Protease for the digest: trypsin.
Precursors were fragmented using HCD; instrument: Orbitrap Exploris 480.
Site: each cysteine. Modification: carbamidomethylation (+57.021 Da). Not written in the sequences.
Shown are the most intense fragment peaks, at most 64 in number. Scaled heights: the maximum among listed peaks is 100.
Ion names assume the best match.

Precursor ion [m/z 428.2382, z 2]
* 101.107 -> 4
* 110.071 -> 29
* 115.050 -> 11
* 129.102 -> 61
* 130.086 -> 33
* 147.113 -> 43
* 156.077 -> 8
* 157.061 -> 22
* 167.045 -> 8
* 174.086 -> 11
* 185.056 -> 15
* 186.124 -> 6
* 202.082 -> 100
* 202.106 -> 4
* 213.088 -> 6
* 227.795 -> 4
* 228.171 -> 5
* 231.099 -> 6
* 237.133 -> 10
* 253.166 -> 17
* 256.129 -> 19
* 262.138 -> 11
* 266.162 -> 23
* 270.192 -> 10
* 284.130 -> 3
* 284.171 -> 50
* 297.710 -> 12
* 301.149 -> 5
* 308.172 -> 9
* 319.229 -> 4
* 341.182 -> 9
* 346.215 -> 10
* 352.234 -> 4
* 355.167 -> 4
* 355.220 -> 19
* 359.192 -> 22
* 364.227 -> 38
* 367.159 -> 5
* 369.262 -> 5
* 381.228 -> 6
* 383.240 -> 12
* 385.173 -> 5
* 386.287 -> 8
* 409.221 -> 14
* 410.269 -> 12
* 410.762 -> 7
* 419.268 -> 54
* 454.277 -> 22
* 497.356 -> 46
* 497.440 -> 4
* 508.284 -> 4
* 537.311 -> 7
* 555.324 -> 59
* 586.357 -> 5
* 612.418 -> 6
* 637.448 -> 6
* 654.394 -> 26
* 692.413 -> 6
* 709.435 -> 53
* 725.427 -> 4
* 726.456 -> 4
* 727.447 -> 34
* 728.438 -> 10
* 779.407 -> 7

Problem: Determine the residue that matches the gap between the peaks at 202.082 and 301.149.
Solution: For a gap of 99.067, the match is valine (V), with residue mass 99.068.

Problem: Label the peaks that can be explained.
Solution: 147.11 (y1 +K), 284.17 (y2 +H), 383.24 (y3 +V), 454.28 (y4 +A), 555.32 (y5 +T), 654.39 (y6 +V), 202.08 (b2 +SN), 301.15 (b3 +V), 129.10 (y1-H2O), 130.09 (y1-NH3), 266.16 (y2-H2O), 537.31 (y5-H2O), 185.06 (b2-NH3), 385.17 (b4-NH3), 174.09 (a2), 308.17 (AVH internal), 409.22 (TAVH internal), 101.11 (Imm-K), 110.07 (Imm-H)

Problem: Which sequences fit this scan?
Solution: SNVTAVHK (confidence 99%)
Apparently also in the isolation window: IRVKPDK (2+, m/z 428.27): 262.14 (y2), 270.19 (b2), 359.19 (y3), 369.26 (b3), 497.36 (b4), 586.36 (y5), 709.44 (b6)